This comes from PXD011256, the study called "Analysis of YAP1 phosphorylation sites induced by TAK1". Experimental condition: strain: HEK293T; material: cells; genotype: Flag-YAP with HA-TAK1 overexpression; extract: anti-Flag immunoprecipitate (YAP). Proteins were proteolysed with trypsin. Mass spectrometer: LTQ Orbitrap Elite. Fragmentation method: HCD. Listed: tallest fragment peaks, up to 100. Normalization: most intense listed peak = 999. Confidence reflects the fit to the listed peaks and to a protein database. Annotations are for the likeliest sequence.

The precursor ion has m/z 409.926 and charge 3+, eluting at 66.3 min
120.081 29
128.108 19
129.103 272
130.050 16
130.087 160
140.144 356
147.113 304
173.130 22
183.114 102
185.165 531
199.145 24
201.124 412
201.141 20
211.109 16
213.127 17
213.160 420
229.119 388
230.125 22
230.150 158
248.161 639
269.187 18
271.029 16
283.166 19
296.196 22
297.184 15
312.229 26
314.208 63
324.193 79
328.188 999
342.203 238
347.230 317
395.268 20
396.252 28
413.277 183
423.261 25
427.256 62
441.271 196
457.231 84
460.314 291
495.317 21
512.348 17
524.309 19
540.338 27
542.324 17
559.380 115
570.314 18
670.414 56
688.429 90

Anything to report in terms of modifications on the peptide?
None.

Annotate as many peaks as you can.
y1-H2O (129.10), y1-NH3 (130.09), y1 (147.11), int. VT-CO (173.13), int. VT-H2O (183.11), a2 (185.17), int. VT (201.12), b2 (213.16), int. LD (229.12), y2-H2O (230.15), y2 (248.16), int. LVT-H2O (296.20), int. VLV (312.23), int. LVT (314.21), b3 (328.19), int. LDL (342.20), y3 (347.23), a4 (413.28), b4-H2O (423.26), b4 (441.27), int. DLVE (457.23), y4 (460.31), a5 (512.35), b5 (540.34), y5 (559.38), y6-H2O (670.41), y6 (688.43)

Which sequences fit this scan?
VLDLVEVLVTK [confident, 99%]

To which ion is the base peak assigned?
Ion b3 is the peak at m/z 328.188: the first 3 residues (VLD), charge 1+.

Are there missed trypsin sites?
No, none.